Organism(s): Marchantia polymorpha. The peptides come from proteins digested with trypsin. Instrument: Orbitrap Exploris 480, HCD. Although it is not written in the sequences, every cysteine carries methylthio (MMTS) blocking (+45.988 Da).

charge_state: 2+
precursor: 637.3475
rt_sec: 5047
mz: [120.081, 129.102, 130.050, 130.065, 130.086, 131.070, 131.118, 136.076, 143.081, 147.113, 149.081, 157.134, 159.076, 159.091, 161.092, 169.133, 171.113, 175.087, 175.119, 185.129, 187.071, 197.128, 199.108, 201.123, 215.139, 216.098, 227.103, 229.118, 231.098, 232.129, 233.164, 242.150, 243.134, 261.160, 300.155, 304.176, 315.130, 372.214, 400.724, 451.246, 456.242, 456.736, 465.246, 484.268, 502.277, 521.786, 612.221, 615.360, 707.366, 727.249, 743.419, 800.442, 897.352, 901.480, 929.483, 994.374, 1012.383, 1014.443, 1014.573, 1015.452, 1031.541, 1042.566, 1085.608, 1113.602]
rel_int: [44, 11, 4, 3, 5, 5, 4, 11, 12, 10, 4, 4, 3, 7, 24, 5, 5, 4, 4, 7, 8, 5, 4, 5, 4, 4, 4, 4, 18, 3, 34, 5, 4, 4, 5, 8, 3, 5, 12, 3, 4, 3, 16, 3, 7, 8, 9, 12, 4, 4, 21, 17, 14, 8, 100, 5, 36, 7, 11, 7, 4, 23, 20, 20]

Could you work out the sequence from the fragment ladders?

Neutral mass 1272.680 Da (precursor m/z 637.3475, 2+).

With a proton (1.007) as the starting point, the b ladder from the N-terminus reads:
b2 304.176: +303.169 = a gap that fits F + R (order open)
b4 502.277: +198.101 = a gap that fits P + T (order open)
b5 615.360: +113.083 = L/I
b6 743.419: +128.059 = Q
b7 800.442: +57.023 = G
b8 929.483: +129.041 = E
b9 1042.566: +113.083 = L/I
b10 1113.602: +71.036 = A
From the end of the b ladder to the whole peptide (MH+, less water): 142.08 = maybe A + A

That gives (303.169 Da)(198.101 Da)LQGELA(142.08 Da); these steps do not settle the rest. L is written for L/I.

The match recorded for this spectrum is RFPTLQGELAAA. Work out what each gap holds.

The gap of 303.169 is RF, calculated 303.170.
The gap of 198.101 is PT, calculated 198.100.
The gap of 142.08 is AA, calculated 142.074.
The peptide's calculated mass is 1272.683 Da.

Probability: 0.99
Fragment ions: 120.081: imm(F), 143.081: y2-H2O, 157.134: int. LA-CO, 159.076: int. GE-CO, 161.092: y2, 171.113: int. PT-CO, 185.129: int. LA, 187.071: int. GE, 197.128: int. TL-H2O, 199.108: int. PT, 215.139: int. TL, 232.129: y3, 242.150: int. LQ, 243.134: int. EL, 300.155: int. GEL, 304.176: b2, 315.130: int. QGE, 372.214: b6²⁺, 400.724: b7²⁺, 456.242: y5-H2O, 456.736: b8-NH3²⁺, 465.246: b8²⁺, 484.268: b4-H2O, 502.277: b4, 521.786: b9²⁺, 615.360: b5, 743.419: b6, 800.442: b7, 929.483: b8, 1014.573: a9, 1042.566: b9, 1085.608: a10, 1113.602: b10